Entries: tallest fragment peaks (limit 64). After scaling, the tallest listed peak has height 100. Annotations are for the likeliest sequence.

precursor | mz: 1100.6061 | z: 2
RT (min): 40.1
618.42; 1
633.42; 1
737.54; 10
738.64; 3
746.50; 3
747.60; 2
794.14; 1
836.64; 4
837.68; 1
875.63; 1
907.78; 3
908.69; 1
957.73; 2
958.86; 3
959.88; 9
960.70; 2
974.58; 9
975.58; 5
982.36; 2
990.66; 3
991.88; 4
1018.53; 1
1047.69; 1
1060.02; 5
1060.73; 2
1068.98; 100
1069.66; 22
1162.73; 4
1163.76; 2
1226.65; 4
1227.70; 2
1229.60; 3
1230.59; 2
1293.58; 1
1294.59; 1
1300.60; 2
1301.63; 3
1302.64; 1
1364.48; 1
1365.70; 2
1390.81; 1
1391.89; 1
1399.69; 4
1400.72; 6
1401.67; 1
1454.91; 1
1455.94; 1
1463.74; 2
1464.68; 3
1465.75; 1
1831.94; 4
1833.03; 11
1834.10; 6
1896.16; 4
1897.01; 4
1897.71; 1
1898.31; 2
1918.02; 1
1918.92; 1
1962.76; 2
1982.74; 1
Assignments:
737.54,b1
738.64,b1 13C
746.50,y6
747.60,y6 13C
836.64,b2
837.68,b2 13C
907.78,b3
908.69,b3 13C
974.58,y8
975.58,y8 13C
1226.65,b6
1227.70,b6 13C
1454.91,b8
1455.94,b8 13C
1463.74,y13
Ranked matches:
1) [+304.2054]-K[+304.2054]VAGM[+15.9949]DVELTVEER [highly likely, 90%]
Mods: an iTRAQ 8-plex tag on the N-terminus, an iTRAQ 8-plex tag on K1 and oxidation on M5
Chemical formula: C80[13C]14H162N24[15N]2O31S
Monoisotopic mass: 2199.2030 Da
Error: -2.5 ppm
Share of listed intensity explained: 18%
Bond coverage: 5 of 13
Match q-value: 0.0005
Measured neutral mass: 2199.198 Da

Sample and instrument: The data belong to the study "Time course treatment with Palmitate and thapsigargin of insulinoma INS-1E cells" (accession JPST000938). The sample was obtained from Rattus rattus. Recorded for this sample: material: INS-1E insulinoma cells; strain: INS-1E. Cleaved with trypsin. Fragmentation was carried out by CID, with LTQ Orbitrap Velos as the instrument. Low-resolution MS/MS; allow 0.5 m/z on fragment masses.